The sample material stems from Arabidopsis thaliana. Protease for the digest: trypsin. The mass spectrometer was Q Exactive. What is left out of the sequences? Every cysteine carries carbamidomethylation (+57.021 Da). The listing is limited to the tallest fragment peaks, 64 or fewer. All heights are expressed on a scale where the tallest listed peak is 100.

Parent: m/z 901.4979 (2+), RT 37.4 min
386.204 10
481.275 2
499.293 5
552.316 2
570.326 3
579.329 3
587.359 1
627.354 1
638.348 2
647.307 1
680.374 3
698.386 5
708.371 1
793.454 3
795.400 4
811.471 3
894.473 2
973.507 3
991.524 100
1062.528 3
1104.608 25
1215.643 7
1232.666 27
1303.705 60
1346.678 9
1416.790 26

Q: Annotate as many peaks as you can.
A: 499.29 -> b5; 579.33 -> y5; 647.31 -> int PVSEAY; 708.37 -> y6; 795.40 -> y7; 811.47 -> b8; 894.47 -> y8; 973.51 -> y9-H2O; 991.52 -> y9; 1104.61 -> y10; 1215.64 -> y11-NH3; 1232.67 -> y11; 1303.71 -> y12; 1416.79 -> y13

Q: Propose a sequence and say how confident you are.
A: ATGRIAQIPVSEAYLGR (0.90)

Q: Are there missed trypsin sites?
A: Missed after R4; count 1.